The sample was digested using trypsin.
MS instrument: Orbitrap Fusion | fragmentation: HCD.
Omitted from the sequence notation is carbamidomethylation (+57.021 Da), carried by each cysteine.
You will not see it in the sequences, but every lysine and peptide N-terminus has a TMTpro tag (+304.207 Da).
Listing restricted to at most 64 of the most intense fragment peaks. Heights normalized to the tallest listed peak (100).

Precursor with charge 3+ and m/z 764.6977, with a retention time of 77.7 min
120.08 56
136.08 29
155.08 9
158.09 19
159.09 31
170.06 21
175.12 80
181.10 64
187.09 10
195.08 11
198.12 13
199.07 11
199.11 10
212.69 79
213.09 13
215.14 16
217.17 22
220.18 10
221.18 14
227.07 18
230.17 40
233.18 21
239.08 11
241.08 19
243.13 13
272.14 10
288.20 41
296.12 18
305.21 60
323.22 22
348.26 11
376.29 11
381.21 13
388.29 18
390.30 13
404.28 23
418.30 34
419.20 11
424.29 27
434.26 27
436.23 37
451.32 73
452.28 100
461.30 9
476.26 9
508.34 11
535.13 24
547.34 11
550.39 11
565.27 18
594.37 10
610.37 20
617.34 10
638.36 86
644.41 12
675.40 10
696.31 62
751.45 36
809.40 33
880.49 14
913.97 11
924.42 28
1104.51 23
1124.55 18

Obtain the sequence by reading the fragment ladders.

The precursor ion at m/z 764.6977 carries charge 3+, so its neutral mass is 2291.071 Da.

With water plus a proton (19.018) as the starting point, the y ladder from the C-terminus reads:
y1 175.12: +156.10 = R
y3 436.23: +261.11 = maybe F + N; order not shown
y4 565.27: +129.04 = E
y5 696.31: +131.04 = M
y6 809.40: +113.09 = L/I
y7 924.42: +115.02 = D
Step from the final y ion to the whole peptide (MH+): 1367.66 = a gap (residues unknown)

Series: b; read from: N-terminus; start: a proton (1.007):
b1 452.28: +451.27 = F with the terminal +304.21
b2 638.36: +186.08 = W
b3 751.45: +113.09 = L/I
b4 880.49: +129.04 = E
b6 1124.55: +244.06 = maybe D + E; order not shown

The complement of y 924.42 lies 244.12 from b 1124.55: maybe F + P, or L/I + M; order not shown

Reading, N- to C-terminus: FWLE<gap 244.06><gap 244.12>DLME<gap 261.11>R (unresolved stretches are given as masses). Leu and Ile weigh the same, so both are written L.

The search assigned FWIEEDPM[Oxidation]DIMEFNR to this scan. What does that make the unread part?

Gap 244.06 -> ED (244.070)
Gap 244.12 -> PM[Oxidation] (244.088)
Gap 261.11 -> FN (261.111)
Whole peptide: calculated 2291.056 Da, measured 2291.071.

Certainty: very likely, 90%
Identified fragments:
175.12 y1 +R
436.23 y3 +FN
565.27 y4 +E
696.31 y5 +M
809.40 y6 +I
924.42 y7 +D
452.28 b1 +F
638.36 b2 +W
751.45 b3 +I
880.49 b4 +E
1124.55 b6 +ED
158.09 y1-NH3
272.14 y2-NH3
419.20 y3-NH3
1104.51 y9-CH4SO
424.29 a1
610.37 a2
213.09 internal-DP
215.14 internal-IE-CO
243.13 internal-IE
120.08 Imm-F
159.09 Imm-W
305.21 whole tag